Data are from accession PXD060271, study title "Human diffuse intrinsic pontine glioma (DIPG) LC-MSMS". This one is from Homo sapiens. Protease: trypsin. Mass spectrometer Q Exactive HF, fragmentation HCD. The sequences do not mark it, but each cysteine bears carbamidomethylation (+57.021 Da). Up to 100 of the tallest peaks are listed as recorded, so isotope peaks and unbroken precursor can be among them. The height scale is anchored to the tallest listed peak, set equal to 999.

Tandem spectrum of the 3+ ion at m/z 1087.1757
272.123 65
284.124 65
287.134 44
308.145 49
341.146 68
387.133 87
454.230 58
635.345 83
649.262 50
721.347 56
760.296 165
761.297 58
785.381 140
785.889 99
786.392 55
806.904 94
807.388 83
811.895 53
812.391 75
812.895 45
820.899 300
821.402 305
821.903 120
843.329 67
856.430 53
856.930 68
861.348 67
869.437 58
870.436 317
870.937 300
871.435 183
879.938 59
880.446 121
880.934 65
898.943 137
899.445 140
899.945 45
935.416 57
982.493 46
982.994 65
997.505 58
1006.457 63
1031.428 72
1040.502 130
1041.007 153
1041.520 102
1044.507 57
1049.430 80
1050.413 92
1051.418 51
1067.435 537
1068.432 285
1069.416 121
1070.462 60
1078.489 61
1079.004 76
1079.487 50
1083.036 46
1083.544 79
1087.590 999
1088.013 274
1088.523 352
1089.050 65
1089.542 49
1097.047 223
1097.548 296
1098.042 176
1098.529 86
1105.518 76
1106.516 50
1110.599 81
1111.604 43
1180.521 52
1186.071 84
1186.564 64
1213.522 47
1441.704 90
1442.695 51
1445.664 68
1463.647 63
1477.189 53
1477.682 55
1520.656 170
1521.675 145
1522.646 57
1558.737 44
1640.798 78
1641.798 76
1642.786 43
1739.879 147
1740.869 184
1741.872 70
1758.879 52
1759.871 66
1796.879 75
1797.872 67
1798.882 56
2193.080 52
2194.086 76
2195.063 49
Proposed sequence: not identified
Observed mass: 3258.505 Da